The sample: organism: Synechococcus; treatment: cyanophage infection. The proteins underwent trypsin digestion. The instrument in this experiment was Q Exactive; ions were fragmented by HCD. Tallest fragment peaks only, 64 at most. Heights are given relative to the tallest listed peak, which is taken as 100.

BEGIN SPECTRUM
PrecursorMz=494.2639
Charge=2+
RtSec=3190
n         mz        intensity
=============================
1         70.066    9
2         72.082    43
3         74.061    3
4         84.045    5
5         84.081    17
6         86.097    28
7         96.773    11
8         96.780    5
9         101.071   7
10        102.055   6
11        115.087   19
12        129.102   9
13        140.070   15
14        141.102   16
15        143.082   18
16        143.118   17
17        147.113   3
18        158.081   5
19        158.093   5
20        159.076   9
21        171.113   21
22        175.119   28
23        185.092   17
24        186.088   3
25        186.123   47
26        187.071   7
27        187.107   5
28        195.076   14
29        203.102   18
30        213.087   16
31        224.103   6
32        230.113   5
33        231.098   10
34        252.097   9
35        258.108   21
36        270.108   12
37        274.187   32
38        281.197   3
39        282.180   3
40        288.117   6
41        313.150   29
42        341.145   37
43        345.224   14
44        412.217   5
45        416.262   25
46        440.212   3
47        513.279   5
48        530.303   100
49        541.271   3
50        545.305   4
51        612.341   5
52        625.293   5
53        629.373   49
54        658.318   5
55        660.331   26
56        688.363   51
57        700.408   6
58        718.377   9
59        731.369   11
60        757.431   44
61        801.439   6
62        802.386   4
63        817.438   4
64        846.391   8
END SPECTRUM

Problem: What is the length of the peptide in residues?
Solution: Number of residues: 10.

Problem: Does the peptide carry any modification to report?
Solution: Negative.

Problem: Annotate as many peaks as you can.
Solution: y1 175.119; y2 274.187; y3 345.224; y4 416.262; y5 530.303; y6 629.373; y7 700.408; y8 757.431; b2 231.098; b3 288.117; y1-17 158.093; y5-17 513.279; y6-17 612.341; b2-18 213.087; b3-18 270.108; b4-18 341.145; b5-18 440.212; b7-18 625.293; a1 102.055; a2 203.102; int AA-28 115.087; int AA 143.082; int AV-28 143.118; int TG 159.076; int AV 171.113; int NA 186.088; int TGA 230.113; imm. V 72.082; imm. T 74.061; imm. E-18 84.045

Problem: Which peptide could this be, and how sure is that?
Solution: ETGAVNAAVR
P(correct): 0.99
Alternatives: none in contention

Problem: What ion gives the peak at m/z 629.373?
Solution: The signal at m/z 629.373 is annotated y6: the last 6 residues (VNAAVR), charge 1+.

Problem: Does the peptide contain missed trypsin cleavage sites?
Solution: Missed sites: 0.

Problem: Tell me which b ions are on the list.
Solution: b2 and b3.